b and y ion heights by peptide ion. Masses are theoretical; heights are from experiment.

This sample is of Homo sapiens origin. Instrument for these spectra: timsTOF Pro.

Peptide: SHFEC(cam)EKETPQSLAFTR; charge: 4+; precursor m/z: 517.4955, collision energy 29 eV
• 225.10 ... 667 <b2>
• 251.11 ... 423 <b4^2>
• 372.17 ... 526 <b3>
• 423.24 ... 686 <y3>
• 494.27 ... 949 <y4>
• 501.21 ... 141 <b4>
• 524.21 ... 532 <b8^2>
• 574.74 ... 346 <b9^2>
• 607.36 ... 590 <y5>
• 639.35 ... 494 <y11^2>
• 661.24 ... 551 <b5>
• 687.29 ... 660 <b11^2>
• 694.39 ... 1000 <y6>
• 730.81 ... 609 <b12^2>
• 790.28 ... 782 <b6>
• 822.45 ... 231 <y7>
• 848.40 ... 365 <y14^2>
• 896.40 ... 577 <b15^2>
• 1047.42 ... 224 <b8>

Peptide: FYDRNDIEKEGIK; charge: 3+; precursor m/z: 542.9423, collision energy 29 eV
• 287.68 ... 1000 <y5^2>
• 311.14 ... 560 <b2>
• 317.22 ... 452 <y3>
• 406.17 ... 536 <b6^2>
• 408.74 ... 566 <y7^2>
• 446.26 ... 470 <y4>
• 462.71 ... 542 <b7^2>
• 466.26 ... 428 <y8^2>
• 574.36 ... 596 <y5>
• 582.27 ... 542 <b4>
• 601.33 ... 874 <y10^2>
• 658.84 ... 560 <y11^2>
• 684.31 ... 542 <b11^2>
• 696.31 ... 139 <b5>
• 703.40 ... 741 <y6>
• 740.38 ... 668 <y12^2>
• 740.86 ... 554 <b12^2>
• 811.34 ... 801 <b6>
• 816.48 ... 380 <y7>
• 924.42 ... 494 <b7>
• 1053.46 ... 380 <b8>

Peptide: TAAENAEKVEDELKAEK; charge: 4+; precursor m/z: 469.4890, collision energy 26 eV
• 276.16 ... 80 <y2>
• 347.19 ... 549 <y3>
• 408.20 ... 920 <b8^2>
• 475.29 ... 504 <y4>
• 481.25 ... 478 <y8^2>
• 530.78 ... 814 <y9^2>
• 558.25 ... 664 <b6>
• 588.37 ... 398 <y5>
• 594.83 ... 682 <y10^2>
• 659.35 ... 974 <y11^2>
• 694.87 ... 814 <y12^2>
• 717.41 ... 522 <y6>
• 751.89 ... 1000 <y13^2>
• 816.41 ... 212 <y14^2>
• 914.46 ... 549 <b9>
• 961.48 ... 451 <y8>
• 1060.55 ... 301 <y9>

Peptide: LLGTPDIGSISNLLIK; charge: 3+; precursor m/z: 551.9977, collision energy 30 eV
• 373.28 ... 628 <y3>
• 385.24 ... 314 <b4>
• 486.36 ... 918 <y4>
• 597.32 ... 663 <b6>
• 687.44 ... 1000 <y6>
• 800.52 ... 233 <y7>
• 887.56 ... 616 <y8>
• 944.58 ... 546 <y9>

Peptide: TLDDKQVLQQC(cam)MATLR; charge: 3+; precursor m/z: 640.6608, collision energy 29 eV
• 389.25 ... 350 <y3>
• 400.71 ... 1000 <b7^2>
• 457.25 ... 925 <b8^2>
• 460.29 ... 350 <y4>
• 504.24 ... 842 <y8^2>
• 665.33 ... 883 <b11^2>
• 701.35 ... 375 <b6>
• 751.36 ... 575 <y6>
• 795.91 ... 817 <y13^2>
• 800.41 ... 625 <b7>
• 853.42 ... 350 <y14^2>
• 879.42 ... 325 <y7>
• 1007.48 ... 425 <y8>

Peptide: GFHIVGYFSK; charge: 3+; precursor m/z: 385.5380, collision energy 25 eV
• 234.14 ... 896 <y2>
• 301.15 ... 513 <y5^2>
• 342.16 ... 574 <b3>
• 381.21 ... 609 <y3>
• 455.24 ... 678 <b4>
• 544.28 ... 391 <y4>
• 601.30 ... 792 <y5>
• 611.33 ... 835 <b6>
• 813.45 ... 1000 <y7>

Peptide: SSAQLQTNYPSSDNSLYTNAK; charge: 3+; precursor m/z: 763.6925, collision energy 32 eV
• 332.19 ... 379 <y3>
• 374.17 ... 650 <b4>
• 433.24 ... 507 <y4>
• 455.74 ... 1000 <y8^2>
• 487.25 ... 307 <b5>
• 556.76 ... 443 <y10^2>
• 596.30 ... 836 <y5>
• 615.31 ... 322 <b6>
• 648.81 ... 679 <y12^2>
• 709.39 ... 364 <y6>
• 716.36 ... 300 <b7>
• 730.34 ... 786 <y13^2>
• 787.36 ... 993 <y14^2>
• 796.42 ... 786 <y7>
• 830.40 ... 479 <b8>
• 837.88 ... 900 <y15^2>
• 901.91 ... 450 <y16^2>
• 910.46 ... 393 <y8>
• 958.46 ... 350 <y17^2>
• 993.46 ... 636 <b9>
• 1025.49 ... 543 <y9>
• 1112.52 ... 686 <y10>
• 1199.55 ... 428 <y11>
• 1296.61 ... 471 <y12>